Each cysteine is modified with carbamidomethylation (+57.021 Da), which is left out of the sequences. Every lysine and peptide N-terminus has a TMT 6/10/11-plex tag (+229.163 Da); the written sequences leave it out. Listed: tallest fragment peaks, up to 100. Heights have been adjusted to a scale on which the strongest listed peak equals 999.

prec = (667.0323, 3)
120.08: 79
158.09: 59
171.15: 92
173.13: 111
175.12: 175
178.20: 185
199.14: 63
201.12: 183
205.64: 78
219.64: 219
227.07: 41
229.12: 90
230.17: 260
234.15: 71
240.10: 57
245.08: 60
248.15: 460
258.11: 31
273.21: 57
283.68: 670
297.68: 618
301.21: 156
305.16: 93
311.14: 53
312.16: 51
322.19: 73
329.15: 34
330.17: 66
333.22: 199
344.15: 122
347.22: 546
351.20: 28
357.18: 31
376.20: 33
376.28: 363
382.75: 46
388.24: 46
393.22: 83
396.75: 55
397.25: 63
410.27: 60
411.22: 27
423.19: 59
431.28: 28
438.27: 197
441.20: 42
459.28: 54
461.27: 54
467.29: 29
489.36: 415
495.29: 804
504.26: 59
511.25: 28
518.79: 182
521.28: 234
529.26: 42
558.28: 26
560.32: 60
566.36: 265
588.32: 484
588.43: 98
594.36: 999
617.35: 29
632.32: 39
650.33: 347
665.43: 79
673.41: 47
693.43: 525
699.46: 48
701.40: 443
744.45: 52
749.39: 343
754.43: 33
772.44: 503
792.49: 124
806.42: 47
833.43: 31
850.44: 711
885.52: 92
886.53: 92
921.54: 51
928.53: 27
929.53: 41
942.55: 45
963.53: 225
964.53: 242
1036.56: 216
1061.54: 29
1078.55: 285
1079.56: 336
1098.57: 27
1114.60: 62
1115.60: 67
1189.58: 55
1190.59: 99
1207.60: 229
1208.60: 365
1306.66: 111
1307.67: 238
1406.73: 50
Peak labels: 175.12 -> y1, 322.19 -> y2, 393.22 -> y3, 521.28 -> y4, 650.33 -> y5, 749.39 -> y6, 850.44 -> y7, 963.53 -> y8, 1078.55 -> y9, 1207.60 -> y10, 1306.66 -> y11, 301.21 -> b1, 438.27 -> b2, 219.64 -> b2(2+), 495.29 -> b3, 248.15 -> b3(2+), 594.36 -> b4, 297.68 -> b4(2+), 693.43 -> b5, 347.22 -> b5(2+), 792.49 -> b6, 396.75 -> b6(2+), 921.54 -> b7, 461.27 -> b7(2+), 1036.56 -> b8, 518.79 -> b8(2+), 158.09 -> y1-NH3, 305.16 -> y2-NH3, 376.20 -> y3-NH3, 504.26 -> y4-NH3, 632.32 -> y5-H2O, 1189.58 -> y10-H2O, 273.21 -> a1, 410.27 -> a2, 467.29 -> a3, 566.36 -> a4, 665.43 -> a5, 171.15 -> VV-CO internal, 173.13 -> TV-CO internal, 199.14 -> VV internal, 201.12 -> TV internal, 227.07 -> ED-H2O internal, 229.12 -> VE internal, 240.10 -> EQ-H2O internal, 245.08 -> ED internal, 258.11 -> EQ internal, 311.14 -> EQA-H2O internal, 312.16 -> DIT-H2O internal, 329.15 -> EQA internal, 330.17 -> DIT internal, 344.15 -> VED internal, 357.18 -> VEQ internal, 120.08 -> Imm-F, 230.17 -> whole tag, 964.53 -> y8 isotope, 1079.56 -> y9 isotope
Best match: AHGVVVEDITVEQAFR
Probability: 0.99
Calculated monoisotopic mass: 1998.0737 Da
Precursor mass error: +0.7 ppm
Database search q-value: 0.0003
Protein match: Haloacid dehalogenase-like hydrolase domain-containing protein 3 (Hdhd3, Q9CYW4)
Protein's organism: Mus musculus
Stretches of unproven order: none

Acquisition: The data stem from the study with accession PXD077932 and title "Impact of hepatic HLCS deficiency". This sample is of Mus musculus origin. Sample details: run type: fraction series; material: liver; genotype: Hlcs floxed; time: 24 h fasted; tmt mix: eGFP-injected control and iCre-injected Hlcs liver knockout; fraction: 15. The sample was digested using trypsin. Spectra from Orbitrap Fusion Lumos, fragmentation method HCD.